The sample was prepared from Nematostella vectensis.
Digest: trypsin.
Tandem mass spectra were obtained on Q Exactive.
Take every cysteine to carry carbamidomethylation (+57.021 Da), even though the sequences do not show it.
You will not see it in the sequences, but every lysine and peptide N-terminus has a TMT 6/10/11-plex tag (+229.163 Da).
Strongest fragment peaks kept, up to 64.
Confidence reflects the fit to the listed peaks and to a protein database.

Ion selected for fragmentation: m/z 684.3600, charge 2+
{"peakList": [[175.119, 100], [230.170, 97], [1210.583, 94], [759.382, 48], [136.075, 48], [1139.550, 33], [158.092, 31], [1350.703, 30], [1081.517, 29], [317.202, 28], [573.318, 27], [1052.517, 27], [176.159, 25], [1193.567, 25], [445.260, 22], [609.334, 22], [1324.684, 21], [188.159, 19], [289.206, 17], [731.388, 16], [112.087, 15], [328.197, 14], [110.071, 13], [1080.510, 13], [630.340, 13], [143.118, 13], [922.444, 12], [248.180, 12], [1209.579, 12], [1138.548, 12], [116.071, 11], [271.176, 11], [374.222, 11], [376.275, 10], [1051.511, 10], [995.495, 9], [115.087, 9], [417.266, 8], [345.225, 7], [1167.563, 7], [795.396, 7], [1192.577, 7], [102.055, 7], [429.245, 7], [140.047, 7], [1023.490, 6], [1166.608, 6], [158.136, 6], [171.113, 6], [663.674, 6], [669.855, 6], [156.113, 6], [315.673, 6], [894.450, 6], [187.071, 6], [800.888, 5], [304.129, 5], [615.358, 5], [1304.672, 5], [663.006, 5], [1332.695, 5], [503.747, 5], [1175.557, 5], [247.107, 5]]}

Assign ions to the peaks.
175.119 y1 +R | 345.225 y3 +GL | 609.334 y5 +YT | 795.396 y7 +GE | 1051.511 y10 +GAQ | 317.202 b1 +S | 374.222 b2 +G | 445.260 b3 +A | 573.318 b4 +Q | 630.340 b5 +G | 759.382 b6 +E | 922.444 b7 +Y | 1023.490 b8 +T | 1080.510 b9 +G | 158.092 y1-NH3 | 271.176 y2-NH3 | 328.197 y3-NH3 | 429.245 y4-NH3 | 289.206 a1 | 417.266 a3 | 731.388 a6 | 894.450 a7 | 995.495 a8 | 1052.517 a9 | 143.118 internal-GL-CO | 171.113 internal-GL | 187.071 internal-GE | 102.055 imm E | 112.087 imm R-NH3 | 136.075 imm Y | 230.170 whole tag

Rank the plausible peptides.
SGAQGEYTGLR
ID confidence: 99%

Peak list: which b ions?
b1, b2, b3, b4, b5, b6, b7, b8 and b9.